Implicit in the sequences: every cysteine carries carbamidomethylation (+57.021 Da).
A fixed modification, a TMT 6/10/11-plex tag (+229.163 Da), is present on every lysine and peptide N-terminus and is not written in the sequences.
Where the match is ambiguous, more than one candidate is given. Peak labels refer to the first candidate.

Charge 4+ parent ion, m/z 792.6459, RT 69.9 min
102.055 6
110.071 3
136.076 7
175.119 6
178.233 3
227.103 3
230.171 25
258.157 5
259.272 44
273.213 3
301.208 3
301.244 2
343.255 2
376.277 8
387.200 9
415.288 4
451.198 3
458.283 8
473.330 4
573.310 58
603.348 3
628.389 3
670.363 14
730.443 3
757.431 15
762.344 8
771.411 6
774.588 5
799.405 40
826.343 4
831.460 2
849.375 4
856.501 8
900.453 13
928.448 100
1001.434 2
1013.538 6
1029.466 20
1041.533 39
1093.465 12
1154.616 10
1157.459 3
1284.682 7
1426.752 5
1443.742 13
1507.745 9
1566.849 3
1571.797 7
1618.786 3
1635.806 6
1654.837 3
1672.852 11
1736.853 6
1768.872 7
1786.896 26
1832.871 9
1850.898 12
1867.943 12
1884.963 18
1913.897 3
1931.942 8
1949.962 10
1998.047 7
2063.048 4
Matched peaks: 175.119 y1 +R, 451.198 y3 +EM(ox), 826.343 y6 +PYD, 1157.459 y9 +PM(ox)S, 343.255 b1 +L, 458.283 b2 +D, 573.310 b3 +D, 670.363 b4 +P, 799.405 b5 +E, 928.448 b6 +E, 1041.533 b7 +I, 1154.616 b8 +I, 258.157 y2-CH4SO, 387.200 y3-CH4SO, 762.344 y6-CH4SO, 849.375 y7-CH4SO, 1093.465 y9-CH4SO, 1507.745 y11-CH4SO, 1635.806 y12-CH4SO, 1736.853 y13-CH4SO, 1850.898 y14-CH4SO, 1949.962 y15-CH4SO, 2063.048 y16-CH4SO, 771.411 a5, 900.453 a6, 1013.538 a7, 227.103 internal-PE, 415.288 internal-GK, 102.055 imm. E, 136.076 imm. Y, 230.171 tag ion
Suggested sequence: LDDPEEIIVNTQGKPM(ox)SPYDEM(ox)R
Conf.: 0.99
Modified residues: oxidation on M16 and oxidation on M22
Molecular formula: C130[13C]8H221N31[15N]2O47S2
Monoisotopic mass: 3166.5568 Da
Precursor mass error: -0.7 ppm
Bonds covered: 12 of 22
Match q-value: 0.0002
Protein match: 2,3-dihydroxybenzoate-AMP ligase (dhbE, P40871)
Location: 342-364
Residues whose order the peaks leave open: V9-K14, P15-S17, P18-D20, E21-M22

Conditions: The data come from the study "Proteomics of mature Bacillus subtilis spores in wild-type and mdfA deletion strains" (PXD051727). Derived from Bacillus subtilis PY79. Experimental condition: strain: PY79; material: mature spores; extract: high pH reversed-phase peptide fraction; fraction: 2. Digest: trypsin. The measurements were made on Orbitrap Fusion.